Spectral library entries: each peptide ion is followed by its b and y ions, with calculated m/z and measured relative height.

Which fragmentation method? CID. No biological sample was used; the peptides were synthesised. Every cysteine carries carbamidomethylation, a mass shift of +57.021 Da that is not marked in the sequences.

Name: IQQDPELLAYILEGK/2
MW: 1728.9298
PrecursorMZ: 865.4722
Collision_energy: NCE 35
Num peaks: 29
242.1499 2 b2
333.1768 5 y3
370.2085 8 b3
446.2609 18 y4
485.2354 25 b4
559.3450 17 y5
574.8317 1 y10^2
582.2882 1 b5
623.3581 6 y11^2
680.8716 1 y12^2
711.3308 4 b6
722.4083 25 y6
793.4454 38 y7
808.9302 6 y14^2
824.4149 14 b7
906.5295 25 y8
937.4989 17 b8
1008.5360 12 b9
1019.6136 9 y9
1148.6561 4 y10
1171.5994 10 b10
1245.7089 100 y11
1284.6835 11 b11
1360.7358 37 y12
1397.7675 5 b12
1488.7944 53 y13
1526.8101 5 b13
1583.8315 1 b14
1616.8530 1 y14

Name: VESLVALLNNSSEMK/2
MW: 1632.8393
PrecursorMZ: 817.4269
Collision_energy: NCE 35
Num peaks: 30
278.1533 8 y2
316.1503 3 b3
407.1959 6 y3
429.2344 5 b4
494.2279 16 y4
518.2606 1 y9^2
528.3028 13 b5
553.7792 2 y10^2
581.2599 21 y5
599.3399 13 b6
603.3134 1 y11^2
659.8554 1 y12^2
695.3029 28 y6
703.3714 5 y13^2
712.4240 41 b7
767.8927 1 y14^2
809.3458 100 y7
825.5081 13 b8
922.4299 89 y8
939.5510 15 b9
1035.5139 45 y9
1053.5939 10 b10
1106.5510 77 y10
1140.6259 18 b11
1205.6195 16 y11
1227.6580 6 b12
1318.7035 3 y12
1356.7006 21 b13
1405.7356 7 y13
1487.7410 18 b14

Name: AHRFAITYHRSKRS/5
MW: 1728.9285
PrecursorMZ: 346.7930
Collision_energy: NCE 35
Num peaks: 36
106.0499 2 y1
159.7642 1 y4^3
183.1059 7 b3^2
209.1033 11 b2
211.7979 1 y5^3
239.1426 1 y4^2
256.6400 12 b4^2
257.4842 20 y6^3
262.1510 6 y2
266.4854 7 b7^3
292.1586 12 b5^2
311.8386 8 y7^3
317.1932 40 y5^2
320.8398 11 b8^3
348.7007 1 b6^2
365.2044 9 b3
366.5262 8 b9^3
385.7226 100 y6^2
390.2459 29 y3
399.2245 35 b7^2
406.8949 19 y10^3
418.5599 8 b10^3
467.2543 65 y7^2
477.2780 5 y4
480.7561 13 b8^2
490.2689 2 b12^3
507.9514 1 y12^3
512.2728 4 b4
517.7781 42 y8^2
542.3026 1 b13^3
574.3202 9 y9^2
583.3099 4 b5
609.8387 5 y10^2
683.3729 3 y11^2
696.3940 2 b6
797.4417 1 b7

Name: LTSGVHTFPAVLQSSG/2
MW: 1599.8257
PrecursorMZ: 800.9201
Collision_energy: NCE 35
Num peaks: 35
250.1034 2 y3
302.1711 1 b3
359.1925 1 b4
378.1619 10 y4
422.2216 1 b8^2
458.2609 1 b5
491.2460 24 y5
506.2665 1 b10^2
555.8007 18 b11^2
572.2933 1 y11^2
590.3144 7 y6
595.3198 5 b6
612.3428 22 b12^2
650.3383 1 y13^2
661.3515 4 y7
676.3721 52 b13^2
693.8542 5 y14^2
696.3675 7 b7
719.8881 54 b14^2
744.3781 2 y15^2
758.4043 45 y8
763.4041 35 b15^2
843.4359 46 b8
905.4727 5 y9
940.4887 3 b9
1006.5204 2 y10
1011.5258 18 b10
1110.5942 100 b11
1143.5793 3 y11
1223.6783 50 b12
1242.6477 1 y12
1299.6692 1 y13
1351.7368 15 b13
1386.7012 1 y14
1438.7689 1 b14

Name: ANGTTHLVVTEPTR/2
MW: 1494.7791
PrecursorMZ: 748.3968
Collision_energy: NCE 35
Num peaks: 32
243.1088 1 b3
276.1666 2 y2
344.1565 1 b4
348.1772 8 b7^2
373.2194 40 y3
401.2269 1 y7^2
445.2041 2 b5
447.2456 30 b9^2
502.2620 19 y4
526.2984 12 y9^2
562.2908 3 b11^2
576.8222 10 y10^2
582.2631 16 b6
603.3097 52 y5
627.3461 7 y11^2
655.8568 29 y12^2
661.3409 3 b13^2
695.3471 60 b7
702.3781 97 y6
712.8782 20 y13^2
794.4155 48 b8
801.4465 100 y7
893.4839 31 b9
914.5306 55 y8
994.5316 8 b10
1051.5895 51 y9
1123.5742 22 b11
1152.6372 16 y10
1220.6270 1 b12
1253.6848 2 y11
1310.7063 5 y12
1321.6747 4 b13

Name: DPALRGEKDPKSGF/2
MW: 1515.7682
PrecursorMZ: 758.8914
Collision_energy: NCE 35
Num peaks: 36
213.0870 1 b2
223.1077 1 y2
284.1241 1 b3
310.1397 1 y3
370.1903 1 b7^2
397.2082 1 b4
434.2378 1 b8^2
438.2347 1 y4
454.2296 1 y8^2
482.7404 1 y9^2
491.7513 1 b9^2
535.2875 37 y5
540.2776 1 b10^2
553.3093 1 b5
560.7909 1 y10^2
604.3251 4 b11^2
610.3307 1 b6
617.3329 1 y11^2
647.8411 1 b12^2
650.3144 1 y6
652.8515 2 y12^2
676.3519 2 b13^2
701.3779 100 y13^2
739.3734 1 b7
778.4094 1 y7
867.4683 24 b8
907.4520 1 y8
964.4734 4 y9
982.4952 32 b9
1079.5480 1 b10
1120.5746 1 y10
1207.6429 1 b11
1233.6586 1 y11
1294.6750 1 b12
1304.6957 1 y12
1351.6964 1 b13

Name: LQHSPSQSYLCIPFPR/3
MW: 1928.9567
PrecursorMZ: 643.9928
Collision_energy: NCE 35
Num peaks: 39
190.1080 1 b3^2
233.6241 1 b4^2
242.1499 1 b2
258.6501 5 y4^2
272.1717 4 y2
282.1505 1 b5^2
315.1921 2 y5^2
379.2088 1 b3
389.6957 2 b7^2
395.2074 4 y6^2
419.2401 4 y3
433.2118 2 b8^2
451.7495 5 y7^2
466.2408 1 b4
514.7434 20 b9^2
516.2929 100 y4
533.2811 2 y8^2
563.2936 4 b5
571.2855 16 b10^2
629.3770 18 y5
650.3256 1 b6
651.3008 6 b11^2
684.3425 1 y11^2
707.8428 60 b12^2
732.8688 1 y12^2
756.3692 4 b13^2
776.3848 1 y13^2
778.3842 3 b7
789.4076 39 y6
829.9034 7 b14^2
844.9143 5 y14^2
865.4163 3 b8
902.4917 20 y7
1028.4796 6 b9
1065.5551 2 y8
1141.5636 3 b10
1152.5870 2 y9
1301.5942 1 b11
1414.6783 2 b12